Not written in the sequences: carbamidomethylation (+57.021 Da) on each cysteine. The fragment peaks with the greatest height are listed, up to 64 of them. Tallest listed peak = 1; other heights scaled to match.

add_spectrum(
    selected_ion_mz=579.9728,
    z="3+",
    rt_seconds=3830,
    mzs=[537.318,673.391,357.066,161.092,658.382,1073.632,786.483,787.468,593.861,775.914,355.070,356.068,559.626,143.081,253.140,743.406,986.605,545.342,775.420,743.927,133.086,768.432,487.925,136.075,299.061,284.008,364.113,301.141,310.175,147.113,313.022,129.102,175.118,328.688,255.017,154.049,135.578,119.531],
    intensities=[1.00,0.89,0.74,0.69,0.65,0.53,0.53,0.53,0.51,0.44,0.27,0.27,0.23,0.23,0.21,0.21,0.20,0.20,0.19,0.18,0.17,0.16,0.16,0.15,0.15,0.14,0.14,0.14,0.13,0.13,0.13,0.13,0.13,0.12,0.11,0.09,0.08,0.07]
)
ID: TSSM[Oxidation]EISSILQELKR
Confidence: 99%
Competing matches: none close
Modifications: oxidation on M4
Formula: C72H128N20O27S
Calculated monoisotopic mass: 1736.8979 Da
Intensity explained: 51%
Bond coverage: 9 of 14
Precursor neutral mass: 1736.897 Da
Stretches of unproven order: T1-S2, S3-M4, S8-I9, E12-K14
Interpreted peaks:
161.092,a2
175.118,y1
328.688,y5-17^2
537.318,y9^2
545.342,y4
593.861,y10^2
658.382,y11^2
673.391,y5
775.420,y13^2
786.483,y6
986.605,y8
1073.632,y9

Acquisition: Source organism: Homo sapiens. The protease used was trypsin. Acquired with HCD fragmentation.